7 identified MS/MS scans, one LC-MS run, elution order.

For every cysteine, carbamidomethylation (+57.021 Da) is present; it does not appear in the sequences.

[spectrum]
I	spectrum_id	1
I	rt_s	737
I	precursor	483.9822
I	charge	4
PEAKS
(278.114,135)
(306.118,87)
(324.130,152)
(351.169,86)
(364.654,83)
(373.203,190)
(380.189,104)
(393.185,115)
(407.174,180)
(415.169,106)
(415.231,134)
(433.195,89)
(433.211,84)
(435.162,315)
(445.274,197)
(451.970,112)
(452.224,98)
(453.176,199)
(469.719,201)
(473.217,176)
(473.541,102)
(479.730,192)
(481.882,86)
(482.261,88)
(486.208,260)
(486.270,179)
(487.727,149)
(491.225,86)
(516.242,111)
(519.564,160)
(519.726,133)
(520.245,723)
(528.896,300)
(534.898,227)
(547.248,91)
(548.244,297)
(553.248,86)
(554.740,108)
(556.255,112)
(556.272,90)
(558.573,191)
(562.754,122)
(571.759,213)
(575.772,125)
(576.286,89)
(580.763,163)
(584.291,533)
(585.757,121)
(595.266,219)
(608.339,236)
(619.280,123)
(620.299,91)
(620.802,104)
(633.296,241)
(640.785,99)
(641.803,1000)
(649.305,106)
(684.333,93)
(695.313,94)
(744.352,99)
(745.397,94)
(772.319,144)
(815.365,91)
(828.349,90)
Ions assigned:
y4 445.274
y5 +Y 608.339
y6 +H 745.397
y6++ 373.203
y10++ 620.299
y12++ +AG 684.333
b3 +EGH 324.130
b4 +E 453.176
b14+++ 534.898
b15+++ +A 558.573
b3-H2O 306.118
b4-H2O 435.162
b5-H2O 548.244
b6-H2O 619.280
b11-H2O++ 585.757
b15-H2O++ 828.349
p-NH3++++ 479.730
internal HEI 380.189
internal HYN 415.169
internal HYNA 486.208
y10++ 13C 620.802
Peptide matches: {"EGHEIAGHGYHHYNALK": "99%"}

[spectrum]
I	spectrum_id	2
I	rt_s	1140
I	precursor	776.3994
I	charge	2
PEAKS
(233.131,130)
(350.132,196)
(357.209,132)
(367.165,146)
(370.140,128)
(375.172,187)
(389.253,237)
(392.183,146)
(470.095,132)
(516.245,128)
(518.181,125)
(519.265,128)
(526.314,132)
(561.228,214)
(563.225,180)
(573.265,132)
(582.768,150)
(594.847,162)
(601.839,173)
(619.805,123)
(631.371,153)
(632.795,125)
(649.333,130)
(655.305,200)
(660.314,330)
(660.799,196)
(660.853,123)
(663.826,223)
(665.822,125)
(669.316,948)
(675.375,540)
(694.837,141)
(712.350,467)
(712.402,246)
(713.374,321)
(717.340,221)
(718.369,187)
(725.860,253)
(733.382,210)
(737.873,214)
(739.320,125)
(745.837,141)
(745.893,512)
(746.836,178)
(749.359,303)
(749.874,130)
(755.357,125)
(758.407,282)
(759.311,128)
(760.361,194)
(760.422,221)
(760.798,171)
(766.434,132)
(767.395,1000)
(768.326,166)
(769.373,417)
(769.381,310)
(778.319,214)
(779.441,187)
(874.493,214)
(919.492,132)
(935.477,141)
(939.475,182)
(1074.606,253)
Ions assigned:
y3 +NKK 389.253
y5 +LE 631.371
y7 +KD 874.493
y9 +TV 1074.606
y10++ +Q 601.839
y11++ +F 675.375
b3 +SDF 350.132
b5-H2O 561.228
b10-H2O++ 573.265
b12-NH3++ 694.837
p-H2O++ 767.395
internal KDL 357.209
Peptide matches: {"SDFQTVKDLENKK": "99%"}

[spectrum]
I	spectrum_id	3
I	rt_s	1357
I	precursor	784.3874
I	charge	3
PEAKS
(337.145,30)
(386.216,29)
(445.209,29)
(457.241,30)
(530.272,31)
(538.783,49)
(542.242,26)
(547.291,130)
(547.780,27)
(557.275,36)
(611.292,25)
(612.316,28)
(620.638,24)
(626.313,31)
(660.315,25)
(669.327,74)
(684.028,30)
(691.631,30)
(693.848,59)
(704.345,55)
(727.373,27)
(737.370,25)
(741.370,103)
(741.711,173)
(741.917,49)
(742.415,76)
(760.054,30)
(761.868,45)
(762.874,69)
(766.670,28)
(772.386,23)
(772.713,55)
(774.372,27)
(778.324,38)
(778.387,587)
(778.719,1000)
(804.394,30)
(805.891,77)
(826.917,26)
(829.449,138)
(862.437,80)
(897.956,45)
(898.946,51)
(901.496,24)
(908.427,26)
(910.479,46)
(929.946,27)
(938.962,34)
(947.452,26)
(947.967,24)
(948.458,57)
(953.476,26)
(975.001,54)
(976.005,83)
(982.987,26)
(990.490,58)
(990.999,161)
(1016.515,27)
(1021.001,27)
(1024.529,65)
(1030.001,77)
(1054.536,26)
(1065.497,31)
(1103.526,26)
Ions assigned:
y3 +YFK 457.241
y7 829.449
y12++ 693.848
y14++ +SH 805.891
y15++ +I 862.437
y16++ +A 897.956
y18++ +GQ 990.490
y19++ +K 1054.536
b5 557.275
b10++ 547.291
b12++ +ED 669.327
b14++ +NA 761.868
b18++ 947.967
y17-NH3++ 953.476
b9-NH3 948.458
b10-NH3++ 538.783
b12-H2O++ 660.315
b18-H2O++ 938.962
b19-NH3++ 1021.001
p-H2O+++ 778.387
p-NH3+++ 778.719
Peptide matches: {"ENKGQAISHKEDNATLSAYFK": "99%"}

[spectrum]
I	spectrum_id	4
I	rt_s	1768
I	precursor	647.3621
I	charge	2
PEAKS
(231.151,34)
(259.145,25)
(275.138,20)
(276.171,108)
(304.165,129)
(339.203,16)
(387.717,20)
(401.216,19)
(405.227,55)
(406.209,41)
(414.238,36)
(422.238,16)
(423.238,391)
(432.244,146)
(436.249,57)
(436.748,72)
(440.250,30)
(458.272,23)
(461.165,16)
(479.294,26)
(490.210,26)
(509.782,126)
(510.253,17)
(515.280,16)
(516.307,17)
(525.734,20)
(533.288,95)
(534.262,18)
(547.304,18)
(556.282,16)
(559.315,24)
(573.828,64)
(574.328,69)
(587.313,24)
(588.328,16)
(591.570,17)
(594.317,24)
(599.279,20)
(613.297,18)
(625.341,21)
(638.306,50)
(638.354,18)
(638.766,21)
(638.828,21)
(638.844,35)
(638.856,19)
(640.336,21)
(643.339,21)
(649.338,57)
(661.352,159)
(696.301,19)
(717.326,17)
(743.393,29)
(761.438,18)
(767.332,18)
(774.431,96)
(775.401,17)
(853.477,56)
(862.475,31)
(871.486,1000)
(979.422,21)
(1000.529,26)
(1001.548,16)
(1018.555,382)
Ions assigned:
y4 432.244
y5 +T 533.288
y6 +Q 661.352
y7 +L 774.431
y7++ 387.717
y8 +P 871.486
y8++ 436.249
y9 +F 1018.555
y9++ 509.782
y10++ +K 573.828
b2 +FK 276.171
b3 +F 423.238
b6 +PLQ 761.438
b7 +T 862.475
y4-H2O 414.238
y5-H2O 515.280
y6-H2O 643.339
y8-H2O 853.477
b2-NH3 259.145
b3-H2O 405.227
b3-NH3 406.209
p-H2O++ 638.354
p-NH3++ 638.856
internal PLQ 339.203
internal PLQT 440.250
y10++ 13C 574.328
Peptide matches: {"FKFPLQTPTSK": "99%"}

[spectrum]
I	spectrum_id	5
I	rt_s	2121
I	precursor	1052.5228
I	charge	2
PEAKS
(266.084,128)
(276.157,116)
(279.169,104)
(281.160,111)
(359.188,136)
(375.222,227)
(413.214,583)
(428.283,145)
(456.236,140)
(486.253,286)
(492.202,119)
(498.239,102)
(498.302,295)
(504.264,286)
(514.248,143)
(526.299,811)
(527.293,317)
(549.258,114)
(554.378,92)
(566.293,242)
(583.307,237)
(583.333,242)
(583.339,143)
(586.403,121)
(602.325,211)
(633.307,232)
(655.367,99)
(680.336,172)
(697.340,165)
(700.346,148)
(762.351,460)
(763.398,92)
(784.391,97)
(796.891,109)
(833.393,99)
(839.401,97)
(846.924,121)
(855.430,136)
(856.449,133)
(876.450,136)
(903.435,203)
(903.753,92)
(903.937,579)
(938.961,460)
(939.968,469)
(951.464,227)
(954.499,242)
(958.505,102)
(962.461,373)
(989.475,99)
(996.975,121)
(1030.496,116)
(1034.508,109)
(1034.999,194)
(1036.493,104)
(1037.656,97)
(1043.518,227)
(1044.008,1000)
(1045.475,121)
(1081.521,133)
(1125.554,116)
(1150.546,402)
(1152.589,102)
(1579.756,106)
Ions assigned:
y2 +EK 276.157
y3 +V 375.222
y4 +E 504.264
y5 +E 633.307
y6 +E 762.351
y8 +SI 962.461
y10 +TS 1150.546
y17++ 903.435
y18++ +A 938.961
b4 413.214
b5 +I 526.299
b8 +GNS 784.391
b9 +A 855.430
b10 +V 954.499
y4-H2O 486.253
b3-H2O 281.160
b6-NH3 566.293
b7-NH3 680.336
b12-NH3 1125.554
a5 498.302
p-H2O++ 1043.518
p-NH3++ 1044.008
Peptide matches: {"INANIGNSAVTSSIEEEVEK": "99%"}

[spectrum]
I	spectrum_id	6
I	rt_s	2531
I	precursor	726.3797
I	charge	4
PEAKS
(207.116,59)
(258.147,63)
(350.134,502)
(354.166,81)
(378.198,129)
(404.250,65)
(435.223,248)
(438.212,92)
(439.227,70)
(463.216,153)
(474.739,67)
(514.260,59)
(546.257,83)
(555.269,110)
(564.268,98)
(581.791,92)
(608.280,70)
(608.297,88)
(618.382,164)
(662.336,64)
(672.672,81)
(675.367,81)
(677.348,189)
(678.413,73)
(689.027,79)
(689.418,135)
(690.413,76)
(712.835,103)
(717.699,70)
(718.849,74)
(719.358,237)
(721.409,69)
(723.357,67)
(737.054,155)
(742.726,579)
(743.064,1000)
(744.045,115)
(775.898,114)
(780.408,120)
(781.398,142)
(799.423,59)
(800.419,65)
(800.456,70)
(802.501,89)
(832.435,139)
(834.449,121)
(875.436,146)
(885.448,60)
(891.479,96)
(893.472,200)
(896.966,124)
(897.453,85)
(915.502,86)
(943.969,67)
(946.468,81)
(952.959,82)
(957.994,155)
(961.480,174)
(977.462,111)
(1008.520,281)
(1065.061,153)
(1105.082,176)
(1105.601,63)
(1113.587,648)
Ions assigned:
y3 +KEK 404.250
y5 +TL 618.382
y6 +A 689.418
y7 +L 802.501
y16++ 893.472
y17++ +E 957.994
y18++ +T 1008.520
y19++ +L 1065.061
y20++ +P 1113.587
y20+++ 742.726
b3 +TLY 378.198
b5 +AD 564.268
b6 +L 677.348
y2-H2O 258.147
y20-NH3++ 1105.082
b5-H2O 546.257
internal YAD 350.134
internal LYAD 463.216
y20+++ 13C 743.064
Peptide matches: {"TLYADLPLTEGEAHIVDFDLATLKEK": "90%"}

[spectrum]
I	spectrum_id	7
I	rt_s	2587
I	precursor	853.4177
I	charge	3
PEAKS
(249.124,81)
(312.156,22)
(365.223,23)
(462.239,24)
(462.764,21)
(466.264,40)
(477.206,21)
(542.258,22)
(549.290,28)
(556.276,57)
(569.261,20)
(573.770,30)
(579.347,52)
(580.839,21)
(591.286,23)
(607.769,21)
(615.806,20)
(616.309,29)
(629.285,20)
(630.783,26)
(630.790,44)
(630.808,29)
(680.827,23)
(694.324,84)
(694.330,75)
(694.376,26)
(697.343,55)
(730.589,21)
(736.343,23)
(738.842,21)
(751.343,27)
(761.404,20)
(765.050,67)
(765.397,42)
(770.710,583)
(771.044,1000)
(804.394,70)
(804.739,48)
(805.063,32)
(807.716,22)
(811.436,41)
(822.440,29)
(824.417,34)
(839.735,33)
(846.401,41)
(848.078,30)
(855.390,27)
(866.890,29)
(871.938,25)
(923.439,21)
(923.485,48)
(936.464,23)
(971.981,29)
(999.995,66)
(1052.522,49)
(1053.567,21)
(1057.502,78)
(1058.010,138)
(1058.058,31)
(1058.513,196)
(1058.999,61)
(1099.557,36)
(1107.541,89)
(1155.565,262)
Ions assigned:
y3 +FAK 365.223
y4 +T 466.264
y5 +L 579.347
y6 +D 694.376
y7 +Q 822.440
y8 +T 923.485
y8++ 462.239
y9 +E 1052.522
y17++ 999.995
y18++ +D 1057.502
y20++ +PV 1155.565
y20+++ 770.710
y21+++ +T 804.394
b2 +FT 249.124
y10-H2O++ 591.286
b5-H2O 542.258
y20+++ 13C 771.044
y18++ 13C 1058.010
y18++ 13C2 1058.513
Peptide matches: {"FTPVDGAEKIWDFETQDLTFAK": "90%"}

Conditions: Origin (species): Flavobacterium sp. F52. Whole-cell proteomics of Flavobacterium strains grown on xyloglucan versus glucose as sole carbon source to identify the machinery for xyloglucan utilisation. Triplicate cultures were compared by label-free quantification, revealing an induced polysaccharide utilisation locus (XyGUL). Recorded for this sample: strain: DSM2064 (UW101); material: whole cells; medium: minimal A medium with glucose. Cleavage enzyme: trypsin. The measurements were made on Orbitrap Fusion.